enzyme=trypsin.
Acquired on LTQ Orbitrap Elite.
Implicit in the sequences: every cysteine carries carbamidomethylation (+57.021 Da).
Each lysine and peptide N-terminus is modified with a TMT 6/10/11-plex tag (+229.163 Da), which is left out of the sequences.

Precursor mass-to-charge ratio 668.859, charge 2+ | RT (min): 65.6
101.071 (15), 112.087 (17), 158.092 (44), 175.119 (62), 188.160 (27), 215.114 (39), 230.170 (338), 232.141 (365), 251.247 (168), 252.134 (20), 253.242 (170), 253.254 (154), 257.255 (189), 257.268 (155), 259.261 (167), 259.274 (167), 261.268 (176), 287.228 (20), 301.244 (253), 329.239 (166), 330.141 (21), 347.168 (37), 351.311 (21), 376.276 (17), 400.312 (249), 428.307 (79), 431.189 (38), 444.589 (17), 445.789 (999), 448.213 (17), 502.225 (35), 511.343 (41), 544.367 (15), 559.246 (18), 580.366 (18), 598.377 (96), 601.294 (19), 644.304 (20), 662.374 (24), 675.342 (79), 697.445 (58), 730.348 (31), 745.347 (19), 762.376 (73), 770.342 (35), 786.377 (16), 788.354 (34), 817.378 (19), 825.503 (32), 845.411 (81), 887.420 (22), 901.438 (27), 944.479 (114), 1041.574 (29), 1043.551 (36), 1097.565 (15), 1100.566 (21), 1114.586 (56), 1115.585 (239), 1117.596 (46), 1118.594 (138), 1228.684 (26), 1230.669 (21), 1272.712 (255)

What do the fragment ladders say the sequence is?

The 2+ precursor ion, m/z 668.859, has neutral mass 1335.703 Da.

We read the y series from the C-terminus, starting from water plus a proton (19.018):
y1 175.119: +156.101 = R
y2 232.141: +57.022 = G
y3 347.168: +115.027 = D
y4 448.213: +101.045 = T
y6 675.342: +227.129 = tentatively A + R, or L/I + N, or Q + V, order unknown
y7 762.376: +87.034 = S
From the final y ion to the full peptide (MH+): 574.33 = a gap that this step does not resolve

b ladder from the N-terminus, baseline proton = 1.007:
b1 329.239: +328.232 = V with the terminal +229.16
b2 428.307: +99.068 = V
b4 662.374: +234.067 = tentatively M(+15.99) + S, order unknown

From b 428.307, y 762.376 and the neutral mass: 147.04 = M(+15.99)

The steps fix VVM(+15.99)S{227.129}TDGR, where a mass stands for residues that they leave open.

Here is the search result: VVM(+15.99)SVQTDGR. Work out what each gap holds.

227.129 = VQ (calculated 227.127)
The whole peptide comes to 1335.702 Da, against 1335.703 measured.

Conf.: very high
Assignments: 101.071 = Imm-Q, 112.087 = Imm-R-NH3, 158.092 = y1-NH3, 175.119 = y1, 215.114 = y2-NH3, 230.170 = tag ion, 232.141 = y2, 301.244 = a1, 329.239 = b1, 330.141 = y3-NH3, 347.168 = y3, 400.312 = a2, 428.307 = b2, 431.189 = y4-NH3, 448.213 = y4, 511.343 = b3-CH4SO, 559.246 = y5-NH3, 598.377 = b4-CH4SO, 662.374 = b4, 675.342 = y6, 697.445 = b5-CH4SO, 745.347 = y7-NH3, 762.376 = y7, 825.503 = b6-CH4SO, 845.411 = y8-CH4SO, 944.479 = y9-CH4SO, 1041.574 = b8-CH4SO